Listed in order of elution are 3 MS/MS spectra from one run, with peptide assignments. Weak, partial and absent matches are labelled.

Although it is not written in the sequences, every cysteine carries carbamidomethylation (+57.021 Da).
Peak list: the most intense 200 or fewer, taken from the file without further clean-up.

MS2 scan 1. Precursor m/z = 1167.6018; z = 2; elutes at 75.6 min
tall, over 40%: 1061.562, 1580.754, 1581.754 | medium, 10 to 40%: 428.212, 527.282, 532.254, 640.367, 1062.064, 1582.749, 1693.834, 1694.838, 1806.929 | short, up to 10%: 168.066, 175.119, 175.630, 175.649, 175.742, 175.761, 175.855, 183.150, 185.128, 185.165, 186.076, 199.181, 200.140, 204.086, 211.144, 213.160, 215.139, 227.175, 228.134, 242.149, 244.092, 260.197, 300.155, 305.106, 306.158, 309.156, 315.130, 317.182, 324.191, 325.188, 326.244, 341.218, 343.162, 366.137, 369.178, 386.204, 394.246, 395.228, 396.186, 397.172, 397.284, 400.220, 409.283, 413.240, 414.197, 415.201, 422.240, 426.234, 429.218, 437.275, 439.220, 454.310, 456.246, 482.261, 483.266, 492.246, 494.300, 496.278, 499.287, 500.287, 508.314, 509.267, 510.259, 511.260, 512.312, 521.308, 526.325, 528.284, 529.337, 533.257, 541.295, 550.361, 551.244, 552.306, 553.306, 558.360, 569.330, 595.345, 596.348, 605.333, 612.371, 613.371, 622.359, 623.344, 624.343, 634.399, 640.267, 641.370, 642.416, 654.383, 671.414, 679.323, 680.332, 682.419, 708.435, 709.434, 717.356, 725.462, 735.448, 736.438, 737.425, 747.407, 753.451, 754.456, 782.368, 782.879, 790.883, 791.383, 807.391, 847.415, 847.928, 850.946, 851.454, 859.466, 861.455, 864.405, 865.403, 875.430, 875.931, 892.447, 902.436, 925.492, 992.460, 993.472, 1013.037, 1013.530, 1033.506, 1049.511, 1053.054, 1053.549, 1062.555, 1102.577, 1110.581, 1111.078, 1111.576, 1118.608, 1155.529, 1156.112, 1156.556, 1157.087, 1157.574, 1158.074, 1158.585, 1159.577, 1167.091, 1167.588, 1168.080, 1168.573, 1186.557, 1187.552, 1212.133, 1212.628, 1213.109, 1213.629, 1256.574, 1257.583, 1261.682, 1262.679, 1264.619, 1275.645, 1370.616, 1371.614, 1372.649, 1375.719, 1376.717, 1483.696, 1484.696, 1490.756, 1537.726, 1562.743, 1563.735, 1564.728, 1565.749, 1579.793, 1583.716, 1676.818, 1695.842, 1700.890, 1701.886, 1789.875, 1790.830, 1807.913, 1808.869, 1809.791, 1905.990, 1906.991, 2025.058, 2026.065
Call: LADQVLLPLNTYQGQFPEMR with an M+1 precursor [very strong, 99%]
Ions assigned:
175.119,y1 +R
306.158,y2 +M
532.254,y4 +PE
679.323,y5 +F
864.405,y7 +GQ
992.460,y8 +Q
1155.529,y9 +Y
1256.574,y10 +T
1370.616,y11 +N
1483.696,y12 +L
1580.754,y13 +P
790.883,y13++
1693.834,y14 +L
847.415,y14++
1806.929,y15 +L
1905.990,y16 +V
185.128,b2 +LA
300.155,b3 +D
428.212,b4 +Q
527.282,b5 +V
640.367,b6 +L
753.451,b7 +L
1562.743,y13-H2O
1563.735,y13-NH3
782.368,y13-NH3++
1676.818,y14-NH3
509.267,b5-H2O
510.259,b5-NH3
622.359,b6-H2O
623.344,b6-NH3
735.448,b7-H2O
400.220,a4
499.287,a5
612.371,a6
183.150,internal-LP-CO
185.165,internal-VL-CO
199.181,internal-LL-CO
200.140,internal-QV-CO
211.144,internal-LP
213.160,internal-VL
227.175,internal-LL
228.134,internal-QV
244.092,internal-DQ
315.130,internal-ADQ
325.188,internal-PLN
326.244,internal-VLL
341.218,internal-QVL
343.162,internal-DQV
414.197,internal-ADQV
426.234,internal-PLNT
456.246,internal-DQVL
492.246,internal-LNTY
717.356,internal-PLNTYQ
415.201,internal-ADQV isotope
429.218,b4 isotope
500.287,a5 isotope
511.260,b5-NH3 isotope
528.284,b5 isotope
533.257,y4 isotope
613.371,a6 isotope
624.343,b6-NH3 isotope
641.370,b6 isotope
680.332,y5 isotope
754.456,b7 isotope
791.383,y13++ isotope
865.403,y7 isotope
993.472,y8 isotope
1257.583,y10 isotope
1371.614,y11 isotope
1484.696,y12 isotope
1564.728,y13-NH3 isotope
1581.754,y13 isotope
1582.749,y13 2nd isotope
1694.838,y14 isotope
1695.842,y14 2nd isotope
1906.991,y16 isotope

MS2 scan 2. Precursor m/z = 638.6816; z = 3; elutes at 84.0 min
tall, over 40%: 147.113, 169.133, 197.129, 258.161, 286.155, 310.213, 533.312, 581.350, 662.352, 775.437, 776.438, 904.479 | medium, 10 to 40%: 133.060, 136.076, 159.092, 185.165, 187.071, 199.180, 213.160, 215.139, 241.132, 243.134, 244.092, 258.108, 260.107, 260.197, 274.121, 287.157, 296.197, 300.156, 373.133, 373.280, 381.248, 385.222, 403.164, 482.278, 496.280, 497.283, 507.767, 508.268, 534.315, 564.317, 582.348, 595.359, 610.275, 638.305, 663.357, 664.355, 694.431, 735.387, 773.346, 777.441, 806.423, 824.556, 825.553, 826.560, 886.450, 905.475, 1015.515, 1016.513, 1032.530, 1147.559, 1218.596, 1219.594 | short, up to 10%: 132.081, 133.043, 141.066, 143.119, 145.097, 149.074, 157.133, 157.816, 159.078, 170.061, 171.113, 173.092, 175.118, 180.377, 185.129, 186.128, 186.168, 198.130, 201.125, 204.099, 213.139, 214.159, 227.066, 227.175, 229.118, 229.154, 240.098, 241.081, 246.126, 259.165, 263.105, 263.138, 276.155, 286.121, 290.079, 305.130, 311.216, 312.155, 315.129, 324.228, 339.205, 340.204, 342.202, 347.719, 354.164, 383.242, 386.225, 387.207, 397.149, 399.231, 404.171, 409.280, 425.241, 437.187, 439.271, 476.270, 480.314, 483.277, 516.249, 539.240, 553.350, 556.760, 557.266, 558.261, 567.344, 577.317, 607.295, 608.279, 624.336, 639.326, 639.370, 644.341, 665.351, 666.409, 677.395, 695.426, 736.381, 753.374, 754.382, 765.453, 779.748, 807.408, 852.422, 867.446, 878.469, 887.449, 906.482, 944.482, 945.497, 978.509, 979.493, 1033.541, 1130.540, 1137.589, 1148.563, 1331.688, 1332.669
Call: WVVPVLADQELECLLK with an M+2 precursor [very strong, 99%]
Ions assigned:
147.113,y1 +K
260.197,y2 +L
373.280,y3 +L
533.312,y4 +C
662.352,y5 +E
775.437,y6 +L
904.479,y7 +E
1032.530,y8 +Q
1147.559,y9 +D
1218.596,y10 +A
1331.688,y11 +L
286.155,b2 +WV
385.222,b3 +V
482.278,b4 +P
581.350,b5 +V
694.431,b6 +L
765.453,b7 +A
1137.589,b10 +DQE
644.341,y5-H2O
1015.515,y8-NH3
507.767,y8-H2O++
1130.540,y9-NH3
258.161,a2
553.350,a5
157.133,internal-LA-CO
159.078,internal-AD-CO
169.133,internal-VP-CO
185.129,internal-LA
185.165,internal-VL-CO
187.071,internal-AD
197.129,internal-VP
199.180,internal-LL-CO
213.160,internal-VL
215.139,internal-EL-CO
227.175,internal-LL
240.098,internal-QE-H2O
243.134,internal-EL
244.092,internal-DQ
246.126,internal-CL-CO
258.108,internal-QE
274.121,internal-CL
290.079,internal-EC
296.197,internal-VVP
300.156,internal-LAD
310.213,internal-PVL
315.129,internal-ADQ
373.133,internal-DQE
381.248,internal-PVLA
387.207,internal-CLL
403.164,internal-LEC
409.280,internal-VPVL
516.249,internal-LECL
624.336,internal-PVLADQ
133.043,imm. C(cam)
159.092,imm. W
186.168,internal-VL-CO isotope
198.130,internal-VP isotope
259.165,a2 isotope
287.157,b2 isotope
311.216,internal-PVL isotope
386.225,b3 isotope
404.171,internal-LEC isotope
483.277,b4 isotope
508.268,y8-H2O++ isotope
534.315,y4 isotope
582.348,b5 isotope
663.357,y5 isotope
664.355,y5 2nd isotope
776.438,y6 isotope
777.441,y6 2nd isotope
905.475,y7 isotope
906.482,y7 2nd isotope
1016.513,y8-NH3 isotope
1033.541,y8 isotope
1148.563,y9 isotope
1219.594,y10 isotope

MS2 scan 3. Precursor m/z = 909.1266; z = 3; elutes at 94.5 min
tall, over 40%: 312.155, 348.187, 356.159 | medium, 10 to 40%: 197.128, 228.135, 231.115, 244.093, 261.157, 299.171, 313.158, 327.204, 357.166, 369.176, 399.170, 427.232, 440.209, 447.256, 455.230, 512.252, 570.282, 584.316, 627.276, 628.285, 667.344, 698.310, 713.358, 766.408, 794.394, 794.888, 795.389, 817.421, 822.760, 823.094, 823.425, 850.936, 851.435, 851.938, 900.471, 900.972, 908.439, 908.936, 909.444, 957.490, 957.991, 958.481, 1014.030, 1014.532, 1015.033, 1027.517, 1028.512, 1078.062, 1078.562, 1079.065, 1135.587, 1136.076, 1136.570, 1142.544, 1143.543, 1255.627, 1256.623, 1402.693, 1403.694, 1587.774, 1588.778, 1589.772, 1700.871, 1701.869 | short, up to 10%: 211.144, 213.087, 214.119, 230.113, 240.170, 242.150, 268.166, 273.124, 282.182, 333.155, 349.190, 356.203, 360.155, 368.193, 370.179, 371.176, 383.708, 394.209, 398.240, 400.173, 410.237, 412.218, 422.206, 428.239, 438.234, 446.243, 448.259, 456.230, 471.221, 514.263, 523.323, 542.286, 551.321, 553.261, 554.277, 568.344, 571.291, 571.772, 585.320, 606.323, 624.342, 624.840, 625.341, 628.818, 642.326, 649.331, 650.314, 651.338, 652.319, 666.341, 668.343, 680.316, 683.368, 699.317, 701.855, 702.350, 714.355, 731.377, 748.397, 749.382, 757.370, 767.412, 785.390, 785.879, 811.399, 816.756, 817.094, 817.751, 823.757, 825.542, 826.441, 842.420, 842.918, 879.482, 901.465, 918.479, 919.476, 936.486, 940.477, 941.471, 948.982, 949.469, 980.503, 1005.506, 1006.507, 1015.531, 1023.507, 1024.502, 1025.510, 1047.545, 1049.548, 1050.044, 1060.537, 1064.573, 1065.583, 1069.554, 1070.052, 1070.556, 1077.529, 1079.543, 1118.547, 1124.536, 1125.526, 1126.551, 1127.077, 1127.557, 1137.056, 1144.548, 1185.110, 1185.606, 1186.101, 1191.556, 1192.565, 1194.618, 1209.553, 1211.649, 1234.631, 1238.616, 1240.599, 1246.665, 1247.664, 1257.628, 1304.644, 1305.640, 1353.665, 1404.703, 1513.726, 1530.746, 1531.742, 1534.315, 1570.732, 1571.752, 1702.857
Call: no reliable match

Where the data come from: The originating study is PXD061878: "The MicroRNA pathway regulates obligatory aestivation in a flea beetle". Source species: Psylliodes chrysocephalus. Experimental condition: material: whole body, adult females (pool of 4). Protease used: trypsin. Instrument: Q Exactive, HCD.